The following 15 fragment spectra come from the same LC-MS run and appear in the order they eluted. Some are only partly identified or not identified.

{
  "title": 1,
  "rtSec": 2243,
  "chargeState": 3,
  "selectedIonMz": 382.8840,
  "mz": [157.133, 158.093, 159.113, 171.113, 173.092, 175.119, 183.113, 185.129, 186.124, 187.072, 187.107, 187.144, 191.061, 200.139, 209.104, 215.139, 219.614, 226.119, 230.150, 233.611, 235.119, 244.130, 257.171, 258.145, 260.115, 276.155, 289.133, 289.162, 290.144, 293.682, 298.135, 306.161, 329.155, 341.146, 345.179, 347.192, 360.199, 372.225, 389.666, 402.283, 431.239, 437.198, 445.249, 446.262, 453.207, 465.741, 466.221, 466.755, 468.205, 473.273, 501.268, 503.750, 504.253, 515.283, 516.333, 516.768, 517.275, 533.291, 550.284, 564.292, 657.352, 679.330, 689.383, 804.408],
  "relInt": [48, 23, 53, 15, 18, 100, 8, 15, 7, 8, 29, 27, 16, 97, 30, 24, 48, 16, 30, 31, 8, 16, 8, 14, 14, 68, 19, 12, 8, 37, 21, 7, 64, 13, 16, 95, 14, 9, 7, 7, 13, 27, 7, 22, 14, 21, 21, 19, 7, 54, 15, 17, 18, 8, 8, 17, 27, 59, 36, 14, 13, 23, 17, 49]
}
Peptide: unidentified
Observed mass: 1145.630 Da

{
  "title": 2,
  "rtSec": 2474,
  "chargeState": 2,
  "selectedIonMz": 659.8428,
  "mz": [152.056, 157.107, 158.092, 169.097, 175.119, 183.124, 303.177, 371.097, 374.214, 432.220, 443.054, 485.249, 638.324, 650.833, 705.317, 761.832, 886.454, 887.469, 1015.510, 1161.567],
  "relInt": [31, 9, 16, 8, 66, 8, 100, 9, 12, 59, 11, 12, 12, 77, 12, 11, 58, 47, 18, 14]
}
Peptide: none found
Observed mass: 1317.671 Da

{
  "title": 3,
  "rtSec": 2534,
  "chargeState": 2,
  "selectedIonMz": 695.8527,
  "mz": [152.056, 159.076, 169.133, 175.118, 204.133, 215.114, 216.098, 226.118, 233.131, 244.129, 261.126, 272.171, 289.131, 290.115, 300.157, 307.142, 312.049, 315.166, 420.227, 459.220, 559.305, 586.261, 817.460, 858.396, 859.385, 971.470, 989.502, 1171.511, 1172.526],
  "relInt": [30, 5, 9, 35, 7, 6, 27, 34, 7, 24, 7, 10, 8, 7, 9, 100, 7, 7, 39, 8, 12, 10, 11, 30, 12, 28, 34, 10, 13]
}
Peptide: unassigned
Observed mass: 1389.691 Da

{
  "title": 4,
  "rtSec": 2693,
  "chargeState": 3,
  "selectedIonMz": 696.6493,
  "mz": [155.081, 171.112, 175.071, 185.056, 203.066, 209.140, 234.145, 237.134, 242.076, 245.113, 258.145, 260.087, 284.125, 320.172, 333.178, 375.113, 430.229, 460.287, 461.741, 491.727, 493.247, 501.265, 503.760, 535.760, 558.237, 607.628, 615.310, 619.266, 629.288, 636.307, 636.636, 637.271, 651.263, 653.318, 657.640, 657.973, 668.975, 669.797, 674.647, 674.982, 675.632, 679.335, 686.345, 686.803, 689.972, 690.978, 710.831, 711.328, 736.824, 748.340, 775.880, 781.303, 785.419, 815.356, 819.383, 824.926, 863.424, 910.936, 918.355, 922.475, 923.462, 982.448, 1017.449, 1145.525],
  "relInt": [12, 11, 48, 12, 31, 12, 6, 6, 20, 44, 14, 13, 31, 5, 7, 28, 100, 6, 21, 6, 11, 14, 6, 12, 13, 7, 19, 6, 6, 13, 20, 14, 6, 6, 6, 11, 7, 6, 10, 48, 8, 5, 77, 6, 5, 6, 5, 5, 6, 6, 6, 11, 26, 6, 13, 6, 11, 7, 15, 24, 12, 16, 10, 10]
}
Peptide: no confident match
Observed mass: 2086.926 Da

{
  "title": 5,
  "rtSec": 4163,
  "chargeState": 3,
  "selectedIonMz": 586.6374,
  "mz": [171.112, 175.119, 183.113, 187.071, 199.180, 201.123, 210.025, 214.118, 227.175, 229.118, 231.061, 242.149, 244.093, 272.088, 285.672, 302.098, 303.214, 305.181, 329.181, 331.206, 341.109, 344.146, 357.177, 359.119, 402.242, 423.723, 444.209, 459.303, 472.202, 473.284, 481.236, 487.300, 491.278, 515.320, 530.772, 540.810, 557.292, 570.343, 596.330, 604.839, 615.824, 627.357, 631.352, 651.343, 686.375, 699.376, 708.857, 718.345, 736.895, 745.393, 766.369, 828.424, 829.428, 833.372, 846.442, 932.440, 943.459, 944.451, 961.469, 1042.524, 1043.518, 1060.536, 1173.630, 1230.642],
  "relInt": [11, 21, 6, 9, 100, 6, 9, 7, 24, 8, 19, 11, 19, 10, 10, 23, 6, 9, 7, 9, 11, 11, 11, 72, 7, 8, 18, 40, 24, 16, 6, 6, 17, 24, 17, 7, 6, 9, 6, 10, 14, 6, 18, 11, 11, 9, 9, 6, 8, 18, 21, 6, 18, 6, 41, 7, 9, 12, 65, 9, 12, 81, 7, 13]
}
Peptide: no peptide assigned
Observed mass: 1756.890 Da

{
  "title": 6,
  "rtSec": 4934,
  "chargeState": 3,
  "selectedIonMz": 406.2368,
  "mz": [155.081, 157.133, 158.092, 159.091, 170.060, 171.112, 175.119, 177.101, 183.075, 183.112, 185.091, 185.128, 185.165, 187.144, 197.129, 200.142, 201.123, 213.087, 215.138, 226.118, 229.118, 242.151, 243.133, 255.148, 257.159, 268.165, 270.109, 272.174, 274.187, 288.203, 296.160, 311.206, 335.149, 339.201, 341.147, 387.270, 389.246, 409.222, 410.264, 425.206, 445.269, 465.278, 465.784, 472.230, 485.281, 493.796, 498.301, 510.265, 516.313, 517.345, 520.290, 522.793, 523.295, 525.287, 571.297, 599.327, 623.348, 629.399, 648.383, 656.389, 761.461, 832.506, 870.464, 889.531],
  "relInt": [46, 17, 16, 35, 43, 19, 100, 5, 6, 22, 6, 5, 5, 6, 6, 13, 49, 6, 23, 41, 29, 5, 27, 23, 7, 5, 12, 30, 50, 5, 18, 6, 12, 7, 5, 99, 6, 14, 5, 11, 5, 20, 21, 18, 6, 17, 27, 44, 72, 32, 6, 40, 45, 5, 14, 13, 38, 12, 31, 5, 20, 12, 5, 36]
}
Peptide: unidentified
Observed mass: 1215.689 Da

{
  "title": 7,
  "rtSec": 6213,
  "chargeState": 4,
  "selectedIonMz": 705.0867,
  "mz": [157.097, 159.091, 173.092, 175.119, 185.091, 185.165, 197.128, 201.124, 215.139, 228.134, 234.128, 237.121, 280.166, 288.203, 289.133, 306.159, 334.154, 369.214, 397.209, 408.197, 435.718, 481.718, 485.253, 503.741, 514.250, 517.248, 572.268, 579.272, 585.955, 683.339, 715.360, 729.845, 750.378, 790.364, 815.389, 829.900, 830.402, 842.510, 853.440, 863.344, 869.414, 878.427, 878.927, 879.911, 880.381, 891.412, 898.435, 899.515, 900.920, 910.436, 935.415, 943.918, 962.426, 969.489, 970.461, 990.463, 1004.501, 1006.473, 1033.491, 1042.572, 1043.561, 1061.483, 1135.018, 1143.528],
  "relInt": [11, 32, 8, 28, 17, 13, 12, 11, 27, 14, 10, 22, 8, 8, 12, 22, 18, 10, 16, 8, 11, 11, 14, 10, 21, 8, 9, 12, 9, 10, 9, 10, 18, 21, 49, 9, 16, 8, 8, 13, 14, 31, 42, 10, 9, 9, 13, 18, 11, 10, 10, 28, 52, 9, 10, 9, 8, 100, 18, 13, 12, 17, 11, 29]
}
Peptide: no reliable match
Observed mass: 2816.318 Da

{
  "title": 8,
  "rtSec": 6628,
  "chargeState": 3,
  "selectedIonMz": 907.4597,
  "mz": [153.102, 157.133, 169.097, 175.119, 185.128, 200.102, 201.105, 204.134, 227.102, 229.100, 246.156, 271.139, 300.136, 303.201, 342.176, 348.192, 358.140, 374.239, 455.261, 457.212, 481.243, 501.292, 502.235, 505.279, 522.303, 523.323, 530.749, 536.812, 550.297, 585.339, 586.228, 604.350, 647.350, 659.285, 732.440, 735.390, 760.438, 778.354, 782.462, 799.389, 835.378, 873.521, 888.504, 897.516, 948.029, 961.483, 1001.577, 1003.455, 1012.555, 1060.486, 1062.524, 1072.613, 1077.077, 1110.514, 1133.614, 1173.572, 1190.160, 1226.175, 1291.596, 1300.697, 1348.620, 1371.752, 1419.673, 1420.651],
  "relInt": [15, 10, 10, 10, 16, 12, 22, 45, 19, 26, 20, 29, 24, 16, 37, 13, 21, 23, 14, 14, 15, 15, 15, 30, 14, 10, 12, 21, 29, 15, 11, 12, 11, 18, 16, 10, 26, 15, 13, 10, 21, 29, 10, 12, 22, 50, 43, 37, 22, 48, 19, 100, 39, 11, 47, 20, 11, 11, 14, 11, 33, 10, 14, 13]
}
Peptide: not identified
Observed mass: 2719.357 Da

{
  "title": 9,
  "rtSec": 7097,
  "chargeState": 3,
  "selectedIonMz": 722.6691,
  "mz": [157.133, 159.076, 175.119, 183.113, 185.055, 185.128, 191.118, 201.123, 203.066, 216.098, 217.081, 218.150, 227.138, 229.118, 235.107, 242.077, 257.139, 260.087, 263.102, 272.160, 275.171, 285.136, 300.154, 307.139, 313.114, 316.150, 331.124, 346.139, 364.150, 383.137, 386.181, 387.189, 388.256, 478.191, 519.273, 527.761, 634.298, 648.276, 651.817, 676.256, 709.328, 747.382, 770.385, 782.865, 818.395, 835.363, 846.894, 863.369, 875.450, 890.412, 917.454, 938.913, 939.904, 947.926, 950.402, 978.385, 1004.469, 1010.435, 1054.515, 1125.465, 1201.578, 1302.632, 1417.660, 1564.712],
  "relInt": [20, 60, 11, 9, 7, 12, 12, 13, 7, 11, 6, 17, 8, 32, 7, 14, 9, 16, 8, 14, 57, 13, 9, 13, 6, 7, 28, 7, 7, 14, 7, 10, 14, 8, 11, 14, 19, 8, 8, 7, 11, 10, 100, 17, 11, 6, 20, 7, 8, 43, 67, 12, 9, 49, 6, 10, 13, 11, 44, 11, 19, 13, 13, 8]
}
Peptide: not identified
Observed mass: 2164.985 Da

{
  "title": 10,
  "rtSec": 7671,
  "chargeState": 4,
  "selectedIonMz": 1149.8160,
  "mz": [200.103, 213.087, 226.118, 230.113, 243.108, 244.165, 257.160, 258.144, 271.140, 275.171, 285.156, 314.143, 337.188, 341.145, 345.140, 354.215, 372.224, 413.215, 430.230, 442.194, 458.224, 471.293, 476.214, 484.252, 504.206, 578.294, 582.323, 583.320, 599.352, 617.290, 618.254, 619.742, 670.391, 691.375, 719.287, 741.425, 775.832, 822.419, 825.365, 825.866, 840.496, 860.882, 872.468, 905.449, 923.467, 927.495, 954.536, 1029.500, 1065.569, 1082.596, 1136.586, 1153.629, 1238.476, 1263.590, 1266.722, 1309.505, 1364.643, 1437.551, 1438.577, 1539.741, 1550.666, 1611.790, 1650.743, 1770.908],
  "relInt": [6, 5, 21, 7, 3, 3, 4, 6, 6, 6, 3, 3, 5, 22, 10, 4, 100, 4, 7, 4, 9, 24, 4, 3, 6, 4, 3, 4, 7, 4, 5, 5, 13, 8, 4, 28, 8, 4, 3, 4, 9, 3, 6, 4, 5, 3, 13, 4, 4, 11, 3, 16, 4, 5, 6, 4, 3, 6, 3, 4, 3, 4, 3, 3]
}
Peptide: no confident match
Observed mass: 4595.235 Da

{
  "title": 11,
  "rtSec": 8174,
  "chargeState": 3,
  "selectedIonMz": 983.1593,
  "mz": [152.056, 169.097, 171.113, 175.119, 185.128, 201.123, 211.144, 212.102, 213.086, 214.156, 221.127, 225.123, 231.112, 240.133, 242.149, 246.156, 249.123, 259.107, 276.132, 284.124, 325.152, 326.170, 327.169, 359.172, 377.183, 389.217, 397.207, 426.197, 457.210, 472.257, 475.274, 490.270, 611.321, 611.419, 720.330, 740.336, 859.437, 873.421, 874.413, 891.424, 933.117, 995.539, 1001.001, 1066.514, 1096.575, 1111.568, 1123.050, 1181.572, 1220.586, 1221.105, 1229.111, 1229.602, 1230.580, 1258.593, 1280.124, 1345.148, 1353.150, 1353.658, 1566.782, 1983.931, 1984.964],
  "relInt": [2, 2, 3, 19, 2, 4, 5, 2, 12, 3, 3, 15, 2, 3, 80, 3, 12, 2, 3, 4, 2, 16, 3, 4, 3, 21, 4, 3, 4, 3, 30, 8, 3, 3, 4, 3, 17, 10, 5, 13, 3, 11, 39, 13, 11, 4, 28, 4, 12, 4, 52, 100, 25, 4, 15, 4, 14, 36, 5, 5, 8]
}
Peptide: unassigned
Observed mass: 2946.456 Da

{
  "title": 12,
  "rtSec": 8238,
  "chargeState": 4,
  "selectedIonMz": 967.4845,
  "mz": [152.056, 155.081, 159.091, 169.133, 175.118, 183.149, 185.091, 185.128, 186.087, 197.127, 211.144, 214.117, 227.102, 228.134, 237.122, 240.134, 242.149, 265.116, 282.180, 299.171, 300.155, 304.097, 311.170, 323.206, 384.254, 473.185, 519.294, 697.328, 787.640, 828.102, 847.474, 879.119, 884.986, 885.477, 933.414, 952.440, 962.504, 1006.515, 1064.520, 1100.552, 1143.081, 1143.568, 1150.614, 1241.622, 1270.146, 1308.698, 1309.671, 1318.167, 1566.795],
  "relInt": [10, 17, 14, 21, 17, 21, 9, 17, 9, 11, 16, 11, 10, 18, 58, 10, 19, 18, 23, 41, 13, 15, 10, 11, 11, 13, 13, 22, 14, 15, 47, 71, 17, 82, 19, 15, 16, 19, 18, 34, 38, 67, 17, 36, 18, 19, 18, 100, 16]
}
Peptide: TYLDEDLTPLAPGPVSWQDNPTRQPLDLNALFGGR
How sure: 60%
Competing matches: anything else (prob. 40%)
Observed mass: 3865.909 Da
Fragment annotation:
m/z 175.12: y(1)
m/z 847.47: y(8)
m/z 962.50: y(9)
m/z 884.99: y(16)++
m/z 1006.52: y(18)++
m/z 1143.08: y(20)++
m/z 1318.17: y(24)++
m/z 879.12: y(24)+++
m/z 265.12: b(2)
m/z 1309.67: y(24)-NH3++
m/z 933.41: b(8)-H2O
m/z 1143.57: b(10)-H2O
m/z 237.12: a(2)
m/z 155.08: int PG
m/z 169.13: int PV-CO
m/z 183.15: int PL-CO
m/z 185.13: int LA
m/z 186.09: int NA
m/z 197.13: int PV
m/z 211.14: int PL
m/z 228.13: int LN
m/z 282.18: int PLA
m/z 299.17: int LNA
m/z 473.19: int LDED
m/z 159.09: Imm-W

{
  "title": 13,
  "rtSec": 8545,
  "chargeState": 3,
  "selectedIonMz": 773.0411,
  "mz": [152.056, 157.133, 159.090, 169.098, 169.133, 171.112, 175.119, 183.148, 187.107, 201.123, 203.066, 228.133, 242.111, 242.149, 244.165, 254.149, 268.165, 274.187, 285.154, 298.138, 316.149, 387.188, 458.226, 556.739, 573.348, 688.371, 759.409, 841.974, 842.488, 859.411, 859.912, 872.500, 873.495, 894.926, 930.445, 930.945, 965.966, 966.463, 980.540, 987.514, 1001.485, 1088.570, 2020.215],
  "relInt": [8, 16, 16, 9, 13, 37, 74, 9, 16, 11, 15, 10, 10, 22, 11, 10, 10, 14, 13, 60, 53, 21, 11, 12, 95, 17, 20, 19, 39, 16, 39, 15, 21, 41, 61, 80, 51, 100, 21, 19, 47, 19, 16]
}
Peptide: unidentified
Observed mass: 2316.101 Da

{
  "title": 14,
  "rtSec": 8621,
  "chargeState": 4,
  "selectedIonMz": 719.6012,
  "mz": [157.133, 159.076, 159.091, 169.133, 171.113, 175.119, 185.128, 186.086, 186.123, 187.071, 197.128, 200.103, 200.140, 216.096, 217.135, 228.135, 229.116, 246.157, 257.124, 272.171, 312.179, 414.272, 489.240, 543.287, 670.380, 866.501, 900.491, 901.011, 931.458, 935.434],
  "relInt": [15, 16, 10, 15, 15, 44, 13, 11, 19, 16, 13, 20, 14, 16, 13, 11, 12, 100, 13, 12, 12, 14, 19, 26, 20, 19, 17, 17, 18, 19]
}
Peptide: no peptide assigned
Observed mass: 2874.376 Da

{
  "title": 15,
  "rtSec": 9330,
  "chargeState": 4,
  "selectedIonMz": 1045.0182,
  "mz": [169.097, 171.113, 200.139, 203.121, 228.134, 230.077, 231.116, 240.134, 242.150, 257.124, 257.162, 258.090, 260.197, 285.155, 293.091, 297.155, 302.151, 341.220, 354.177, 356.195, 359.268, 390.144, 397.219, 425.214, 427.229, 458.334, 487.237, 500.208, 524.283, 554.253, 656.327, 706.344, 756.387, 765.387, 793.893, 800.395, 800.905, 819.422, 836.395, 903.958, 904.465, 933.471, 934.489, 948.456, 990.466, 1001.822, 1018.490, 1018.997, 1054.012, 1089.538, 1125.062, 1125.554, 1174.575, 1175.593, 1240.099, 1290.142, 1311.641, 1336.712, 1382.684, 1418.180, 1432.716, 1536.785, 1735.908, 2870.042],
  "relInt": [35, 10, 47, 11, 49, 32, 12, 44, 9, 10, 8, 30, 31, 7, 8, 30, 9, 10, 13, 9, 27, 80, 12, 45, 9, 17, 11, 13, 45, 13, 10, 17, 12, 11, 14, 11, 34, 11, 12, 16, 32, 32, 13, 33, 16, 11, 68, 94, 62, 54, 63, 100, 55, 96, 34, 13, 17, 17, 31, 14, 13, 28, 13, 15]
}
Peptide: no confident match
Observed mass: 4176.044 Da

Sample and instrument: The study's record names Alteromonas macleodii and Ruegeria pomeroyi DSS-3. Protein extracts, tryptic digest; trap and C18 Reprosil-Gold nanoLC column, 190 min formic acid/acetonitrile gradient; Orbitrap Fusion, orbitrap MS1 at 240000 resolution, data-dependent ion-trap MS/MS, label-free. Proteins were cut into peptides with trypsin. Acquisition instrument: Orbitrap Fusion.